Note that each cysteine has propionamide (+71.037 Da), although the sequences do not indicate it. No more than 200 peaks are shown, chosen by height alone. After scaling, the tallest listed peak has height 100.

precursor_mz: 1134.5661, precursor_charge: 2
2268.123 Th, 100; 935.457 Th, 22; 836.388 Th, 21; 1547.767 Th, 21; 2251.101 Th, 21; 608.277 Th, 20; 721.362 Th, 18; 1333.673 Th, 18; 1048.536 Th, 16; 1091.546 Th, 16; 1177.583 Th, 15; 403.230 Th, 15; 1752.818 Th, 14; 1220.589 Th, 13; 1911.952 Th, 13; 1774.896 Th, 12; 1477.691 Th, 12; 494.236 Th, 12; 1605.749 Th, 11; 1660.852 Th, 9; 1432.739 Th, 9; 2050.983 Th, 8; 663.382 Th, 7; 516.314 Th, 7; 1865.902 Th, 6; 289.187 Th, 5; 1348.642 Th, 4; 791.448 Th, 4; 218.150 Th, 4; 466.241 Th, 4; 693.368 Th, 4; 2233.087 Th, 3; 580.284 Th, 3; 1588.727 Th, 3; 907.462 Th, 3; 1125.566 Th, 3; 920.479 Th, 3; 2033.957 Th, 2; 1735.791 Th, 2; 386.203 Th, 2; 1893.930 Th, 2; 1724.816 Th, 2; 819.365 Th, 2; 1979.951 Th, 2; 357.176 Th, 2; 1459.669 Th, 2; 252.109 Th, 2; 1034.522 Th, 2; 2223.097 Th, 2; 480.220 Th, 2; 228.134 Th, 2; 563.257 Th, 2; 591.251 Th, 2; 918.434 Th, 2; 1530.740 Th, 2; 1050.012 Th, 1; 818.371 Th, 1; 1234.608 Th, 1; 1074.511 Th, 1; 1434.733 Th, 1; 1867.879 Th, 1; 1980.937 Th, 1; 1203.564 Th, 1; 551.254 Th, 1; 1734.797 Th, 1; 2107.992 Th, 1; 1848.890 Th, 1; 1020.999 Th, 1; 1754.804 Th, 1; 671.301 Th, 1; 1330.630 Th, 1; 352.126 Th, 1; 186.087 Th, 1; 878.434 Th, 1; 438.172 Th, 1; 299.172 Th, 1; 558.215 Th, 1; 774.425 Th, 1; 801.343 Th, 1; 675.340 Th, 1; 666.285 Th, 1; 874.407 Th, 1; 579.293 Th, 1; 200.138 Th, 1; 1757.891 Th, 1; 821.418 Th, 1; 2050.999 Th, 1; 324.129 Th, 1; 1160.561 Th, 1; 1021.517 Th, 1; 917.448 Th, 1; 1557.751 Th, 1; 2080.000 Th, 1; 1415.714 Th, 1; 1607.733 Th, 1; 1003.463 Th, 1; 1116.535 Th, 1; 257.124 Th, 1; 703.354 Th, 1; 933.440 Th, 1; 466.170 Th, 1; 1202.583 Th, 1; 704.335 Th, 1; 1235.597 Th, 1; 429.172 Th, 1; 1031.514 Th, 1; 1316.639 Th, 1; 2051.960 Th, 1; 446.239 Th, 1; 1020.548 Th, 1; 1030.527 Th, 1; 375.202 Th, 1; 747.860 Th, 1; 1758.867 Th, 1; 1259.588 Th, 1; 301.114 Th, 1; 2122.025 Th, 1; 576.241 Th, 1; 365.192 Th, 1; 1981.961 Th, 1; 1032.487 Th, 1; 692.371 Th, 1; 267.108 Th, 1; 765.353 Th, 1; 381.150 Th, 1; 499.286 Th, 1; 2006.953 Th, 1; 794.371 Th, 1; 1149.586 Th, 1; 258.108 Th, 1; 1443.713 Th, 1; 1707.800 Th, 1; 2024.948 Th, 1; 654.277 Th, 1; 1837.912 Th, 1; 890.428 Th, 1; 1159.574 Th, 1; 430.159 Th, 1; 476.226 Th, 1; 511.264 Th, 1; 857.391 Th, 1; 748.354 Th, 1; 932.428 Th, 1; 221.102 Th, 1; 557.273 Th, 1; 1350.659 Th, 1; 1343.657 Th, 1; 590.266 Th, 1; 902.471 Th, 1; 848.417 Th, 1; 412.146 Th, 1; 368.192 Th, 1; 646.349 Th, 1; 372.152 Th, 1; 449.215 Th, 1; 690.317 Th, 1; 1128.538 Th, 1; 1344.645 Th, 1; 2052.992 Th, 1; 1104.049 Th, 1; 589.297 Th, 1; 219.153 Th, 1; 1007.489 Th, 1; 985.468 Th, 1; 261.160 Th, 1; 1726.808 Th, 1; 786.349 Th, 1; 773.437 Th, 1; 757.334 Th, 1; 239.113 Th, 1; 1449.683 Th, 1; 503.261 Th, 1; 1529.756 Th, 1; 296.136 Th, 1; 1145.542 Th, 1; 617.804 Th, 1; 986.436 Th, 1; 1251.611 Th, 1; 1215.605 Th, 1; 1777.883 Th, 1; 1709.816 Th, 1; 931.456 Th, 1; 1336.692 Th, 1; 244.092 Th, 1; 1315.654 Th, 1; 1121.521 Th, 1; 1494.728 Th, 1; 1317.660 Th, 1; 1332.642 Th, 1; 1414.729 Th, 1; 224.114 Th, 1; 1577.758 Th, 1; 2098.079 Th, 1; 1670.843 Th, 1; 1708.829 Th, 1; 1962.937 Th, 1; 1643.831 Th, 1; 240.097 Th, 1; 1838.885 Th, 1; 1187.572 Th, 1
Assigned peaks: 403.230 y3 +VER, 516.314 y4 +L, 663.382 y5 +F, 791.448 y6 +Q, 920.479 y7 +E, 1348.642 b11, 1477.691 b12 +E, 1605.749 b13 +Q, 1752.818 b14 +F, 1865.902 b15 +L, 933.440 b15++, 386.203 y3-NH3, 499.286 y4-NH3, 773.437 y6-H2O, 774.425 y6-NH3, 902.471 y7-H2O, 1330.630 b11-H2O, 1459.669 b12-H2O, 1588.727 b13-NH3, 794.371 b13-H2O++, 1734.797 b14-H2O, 1735.791 b14-NH3, 1848.890 b15-NH3, 1449.683 a12, 1577.758 a13, 1724.816 a14, 1837.912 a15, 1125.566 precursor-H2O++, 2268.123 precursor
Peptide: AFKNQEYSDHKEQFLVER (85%)
Modifications: none | Precursor error: +9.1 ppm | Intensity explained: 34% | Bonds covered: 5 of 17 | Species: Flavobacterium johnsoniae | Order not fixed by the main ion series: A1-K11, V16-R18

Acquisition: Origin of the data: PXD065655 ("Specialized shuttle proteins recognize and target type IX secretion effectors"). The sample was taken from Flavobacterium johnsoniae. Recorded for this sample: strain: CJ1827 (streptomycin-resistant derivative of ATCC 17061); material: cell lysate; medium: Casitone Yeast Extract (CYE); extract: anti-GFP co-immunoprecipitation after DSSO cross-linking. Proteins were subjected to digestion with trypsin. Mass spectrometer used: Q Exactive Plus. Multiply charged fragments may be listed at their singly charged m/z, since the data were charge-deconvoluted.